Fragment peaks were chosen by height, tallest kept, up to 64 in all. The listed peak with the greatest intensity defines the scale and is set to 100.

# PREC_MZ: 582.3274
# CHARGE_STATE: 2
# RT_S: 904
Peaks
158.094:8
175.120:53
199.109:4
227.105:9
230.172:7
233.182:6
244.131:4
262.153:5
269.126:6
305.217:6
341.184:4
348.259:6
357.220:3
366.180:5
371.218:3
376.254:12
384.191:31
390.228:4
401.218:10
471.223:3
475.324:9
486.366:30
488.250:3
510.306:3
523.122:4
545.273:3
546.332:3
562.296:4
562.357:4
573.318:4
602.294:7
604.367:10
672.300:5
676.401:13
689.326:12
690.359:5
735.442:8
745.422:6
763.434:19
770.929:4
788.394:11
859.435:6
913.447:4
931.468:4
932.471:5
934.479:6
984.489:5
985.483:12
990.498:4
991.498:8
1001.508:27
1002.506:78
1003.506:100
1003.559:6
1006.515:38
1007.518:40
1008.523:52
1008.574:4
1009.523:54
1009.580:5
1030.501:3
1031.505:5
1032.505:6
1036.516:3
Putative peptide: [+304.2071]-AVSGGSPER (confidence 99%)
Modifications: a TMTpro tag on the N-terminus
Chemical formula: C42[13C]7H83N13[15N]2O17
Calculated monoisotopic mass: 1162.6267 Da
Mass error: +11.6 ppm
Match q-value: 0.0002
Peak identities: 175.120: y1 +R, 401.218: y3 +PE, 488.250: y4 +S, 545.273: y5 +G, 602.294: y6 +G, 689.326: y7 +S, 788.394: y8 +V, 376.254: b1 +[+304.2071]-A, 475.324: b2 +V, 562.357: b3 +S, 676.401: b5 +GG, 763.434: b6 +S, 158.094: y1-17, 384.191: y3-17, 471.223: y4-17, 672.300: y7-17, 745.422: b6-18, 348.259: a1, 735.442: a6, 573.318: precursor-18^2, 244.131: int(VSG), 305.217: tag ion

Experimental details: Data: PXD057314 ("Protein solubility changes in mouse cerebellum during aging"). Sample origin: Mus musculus. The sample: run type: fraction series; material: cerebellum; fraction: 42. Proteolysis was carried out with trypsin. Which instrument and fragmentation? Orbitrap Exploris 480 and HCD.